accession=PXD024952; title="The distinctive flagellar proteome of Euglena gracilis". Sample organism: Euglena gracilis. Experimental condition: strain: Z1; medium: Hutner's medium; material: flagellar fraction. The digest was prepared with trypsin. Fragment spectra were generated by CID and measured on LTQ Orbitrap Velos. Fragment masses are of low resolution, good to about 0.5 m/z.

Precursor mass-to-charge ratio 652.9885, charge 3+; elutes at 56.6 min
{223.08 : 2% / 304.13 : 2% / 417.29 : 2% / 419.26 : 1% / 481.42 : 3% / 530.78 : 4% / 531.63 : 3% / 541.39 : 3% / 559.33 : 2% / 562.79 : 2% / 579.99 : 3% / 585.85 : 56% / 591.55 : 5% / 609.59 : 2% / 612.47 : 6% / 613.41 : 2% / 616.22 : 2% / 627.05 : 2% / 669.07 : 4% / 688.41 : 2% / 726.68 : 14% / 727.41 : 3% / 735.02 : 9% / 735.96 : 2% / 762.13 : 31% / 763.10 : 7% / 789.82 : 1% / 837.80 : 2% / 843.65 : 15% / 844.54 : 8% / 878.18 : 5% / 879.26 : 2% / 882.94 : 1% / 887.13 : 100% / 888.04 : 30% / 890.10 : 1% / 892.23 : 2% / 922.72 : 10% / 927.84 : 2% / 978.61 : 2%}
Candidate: LASYADLYVSDAFGTAHR
How sure: secure
Elemental formula: C88H129N23O28
Monoisotopic mass: 1955.9377 Da
Precursor error: +3.0 ppm
Explained intensity: 70%
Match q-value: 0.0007
Source protein: Phosphoglycerate kinase (PGKS, Q66PT2)
Fragment assignments:
{223.08 : 2% unassigned / 304.13 : 2% unassigned / 417.29 : 2% unassigned / 419.26 : 1% unassigned / 481.42 : 3% y(9)++ / 530.78 : 4% y(10)++ / 531.63 : 3% unassigned / 541.39 : 3% y(5)+ / 559.33 : 2% unassigned / 562.79 : 2% unassigned / 579.99 : 3% unassigned / 585.85 : 56% y(16)-H2O+++ / 591.55 : 5% unassigned / 609.59 : 2% unassigned / 612.47 : 6% y(11)++ / 613.41 : 2% unassigned / 616.22 : 2% unassigned / 627.05 : 2% unassigned / 669.07 : 4% y(12)++ / 688.41 : 2% y(6)+ / 726.68 : 14% y(13)++ / 727.41 : 3% unassigned / 735.02 : 9% unassigned / 735.96 : 2% unassigned / 762.13 : 31% y(14)++ / 763.10 : 7% unassigned / 789.82 : 1% unassigned / 837.80 : 2% unassigned / 843.65 : 15% y(15)++ / 844.54 : 8% unassigned / 878.18 : 5% unassigned / 879.26 : 2% unassigned / 882.94 : 1% unassigned / 887.13 : 100% y(16)++ / 888.04 : 30% unassigned / 890.10 : 1% unassigned / 892.23 : 2% b(17)++ / 922.72 : 10% y(17)++ / 927.84 : 2% unassigned / 978.61 : 2% unassigned}